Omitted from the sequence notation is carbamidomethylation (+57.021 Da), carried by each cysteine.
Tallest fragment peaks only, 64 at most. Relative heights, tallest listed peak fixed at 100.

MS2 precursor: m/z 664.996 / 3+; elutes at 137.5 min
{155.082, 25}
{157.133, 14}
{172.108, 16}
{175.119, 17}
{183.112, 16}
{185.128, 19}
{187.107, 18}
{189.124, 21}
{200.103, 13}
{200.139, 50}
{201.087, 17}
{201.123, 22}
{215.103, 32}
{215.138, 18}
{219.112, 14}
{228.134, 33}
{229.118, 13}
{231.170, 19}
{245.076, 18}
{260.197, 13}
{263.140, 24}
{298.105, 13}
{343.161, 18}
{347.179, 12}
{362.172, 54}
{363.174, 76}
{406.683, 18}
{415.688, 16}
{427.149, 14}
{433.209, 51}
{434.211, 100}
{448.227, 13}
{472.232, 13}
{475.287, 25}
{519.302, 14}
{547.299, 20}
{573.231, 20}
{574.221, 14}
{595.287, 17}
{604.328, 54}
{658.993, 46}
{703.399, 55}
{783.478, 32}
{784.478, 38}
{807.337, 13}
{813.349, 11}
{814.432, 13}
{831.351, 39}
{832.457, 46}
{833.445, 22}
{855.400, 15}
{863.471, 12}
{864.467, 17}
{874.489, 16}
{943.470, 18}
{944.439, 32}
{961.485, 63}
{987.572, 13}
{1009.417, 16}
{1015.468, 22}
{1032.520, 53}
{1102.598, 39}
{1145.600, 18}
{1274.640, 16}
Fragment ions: 260.197 [y_2], 475.287 [y_4], 604.328 [y_5], 703.399 [y_6], 961.485 [y_8], 1145.600 [y_10], 1274.640 [y_11], 200.103 [b_2], 814.432 [y_7-H2O], 298.105 [b_3-NH3], 427.149 [b_4-NH3], 573.231 [b_5-H2O], 574.221 [b_5-NH3], 831.351 [b_7-NH3], 415.688 [b_7-H2O(2+)], 944.439 [b_8-NH3], 472.232 [b_8-H2O(2+)], 1015.468 [b_9-NH3], 172.108 [a_2], 658.993 [precursor-H2O(3+)], 343.161 [internal VEN]
First choice: QADEFKELAEEVENTIK, probability 0.99
Modified residues: none
Molecular formula: C86H137N21O33
Matched intensity: 32%
Protein's organism: Aquifex aeolicus
Measured neutral mass: 1991.966 Da
Specificity: one end was not made by the enzyme
Residues whose order the peaks leave open: Q1-A2, D3-K6, L8-A9, N14-T15, I16-K17

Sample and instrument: The sample is from Aquifex aeolicus. Conditions of this sample: strain: VF5; material: cells; medium: SME mineral medium with thiosulfate under H2/CO2; time: late exponential phase; extract: total protein extract (5% SDS), S-Trap digestion. Enzyme: trypsin. Peptides were fragmented with HCD and the spectra were recorded on Q Exactive.